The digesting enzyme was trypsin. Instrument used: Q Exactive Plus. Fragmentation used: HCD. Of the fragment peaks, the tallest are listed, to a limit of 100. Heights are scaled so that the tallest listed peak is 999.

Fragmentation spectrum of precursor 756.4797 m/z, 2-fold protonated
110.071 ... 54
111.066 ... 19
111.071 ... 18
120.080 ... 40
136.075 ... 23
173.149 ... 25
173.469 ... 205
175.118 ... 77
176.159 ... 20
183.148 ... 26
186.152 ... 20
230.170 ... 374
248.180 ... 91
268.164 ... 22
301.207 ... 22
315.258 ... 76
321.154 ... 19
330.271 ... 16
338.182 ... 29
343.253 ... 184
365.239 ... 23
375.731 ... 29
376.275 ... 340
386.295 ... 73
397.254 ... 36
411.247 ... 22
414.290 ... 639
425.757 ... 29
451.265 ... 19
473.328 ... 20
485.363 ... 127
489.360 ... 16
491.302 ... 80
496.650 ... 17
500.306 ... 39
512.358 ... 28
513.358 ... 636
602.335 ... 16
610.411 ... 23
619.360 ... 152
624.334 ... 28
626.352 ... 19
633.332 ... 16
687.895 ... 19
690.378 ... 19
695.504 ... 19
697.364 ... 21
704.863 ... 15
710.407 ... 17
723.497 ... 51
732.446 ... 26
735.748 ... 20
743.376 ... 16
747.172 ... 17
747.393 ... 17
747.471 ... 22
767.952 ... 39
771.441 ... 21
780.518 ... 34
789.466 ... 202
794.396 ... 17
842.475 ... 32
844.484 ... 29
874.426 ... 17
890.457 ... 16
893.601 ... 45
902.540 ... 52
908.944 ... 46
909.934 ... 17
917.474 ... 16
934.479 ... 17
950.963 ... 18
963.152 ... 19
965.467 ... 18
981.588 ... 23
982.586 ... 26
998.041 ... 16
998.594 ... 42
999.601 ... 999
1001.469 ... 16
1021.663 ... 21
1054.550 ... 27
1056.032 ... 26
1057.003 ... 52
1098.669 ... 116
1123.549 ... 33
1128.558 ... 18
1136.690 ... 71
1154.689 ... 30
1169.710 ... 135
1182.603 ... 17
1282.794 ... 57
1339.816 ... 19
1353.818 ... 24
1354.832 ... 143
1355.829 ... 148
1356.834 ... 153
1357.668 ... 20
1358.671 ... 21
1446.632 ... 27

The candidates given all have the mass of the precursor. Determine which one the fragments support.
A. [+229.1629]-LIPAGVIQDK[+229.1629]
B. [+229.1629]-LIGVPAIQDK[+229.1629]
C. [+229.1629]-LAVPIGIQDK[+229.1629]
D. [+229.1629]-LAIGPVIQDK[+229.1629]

C fits best. Count of matched b and y ions: 10 for A, 13 for B, 19 for C and 12 for D.

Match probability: 0.99
Fragment ions:
230.17,cleaved tag
268.16,internal-AVP
315.26,a1
343.25,b1
376.28,y1
386.30,a2
414.29,b2
485.36,a3
491.30,y2
500.31,y7++
513.36,b3
602.34,y3-NH3
610.41,b4
619.36,y3
624.33,internal-PIGIQD
695.50,a5
723.50,b5
732.45,y4
747.47,precursor-H2O++
780.52,b6
789.47,y5
893.60,b7
902.54,y6
981.59,y7-H2O
982.59,y7-NH3
999.60,y7
1021.66,b8
1098.67,y8
1136.69,b9
1169.71,y9